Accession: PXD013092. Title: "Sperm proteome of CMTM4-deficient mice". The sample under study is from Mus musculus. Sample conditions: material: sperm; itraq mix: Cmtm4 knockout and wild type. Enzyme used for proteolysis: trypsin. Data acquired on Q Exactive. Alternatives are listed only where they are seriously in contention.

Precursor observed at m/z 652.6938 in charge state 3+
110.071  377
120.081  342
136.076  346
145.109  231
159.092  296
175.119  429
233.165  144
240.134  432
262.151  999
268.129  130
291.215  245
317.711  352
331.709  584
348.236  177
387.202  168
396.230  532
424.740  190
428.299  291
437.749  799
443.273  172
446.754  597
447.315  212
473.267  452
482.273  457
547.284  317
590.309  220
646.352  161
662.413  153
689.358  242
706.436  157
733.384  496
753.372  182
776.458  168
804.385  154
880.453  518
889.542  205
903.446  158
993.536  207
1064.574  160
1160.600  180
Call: [+144.1021]-LLGPHETALFSVAVDSR (very high)
Chemical formula: C85[13C]3H142N23[15N]O26 | Theoretical neutral mass: 1955.0598 Da | Share of listed intensity explained: 64% | Bonds covered: 11 of 16 | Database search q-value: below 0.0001 | Organism: Mus musculus | Precursor neutral mass: 1955.060 Da | Stretches of unproven order: L1-G3, P4-H5, A13-D15
Annotated peaks:
175.119 → y1
262.151 → y2
547.284 → y5
646.352 → y6
733.384 → y7
880.453 → y8
993.536 → y9
1064.574 → y10
428.299 → b3
662.413 → b5
331.709 → b5^2+
396.230 → b6^2+
446.754 → b7^2+
482.273 → b8^2+
437.749 → b7-H2O^2+
473.267 → b8-H2O^2+
110.071 → imm H
120.081 → imm F
145.109 → tag ion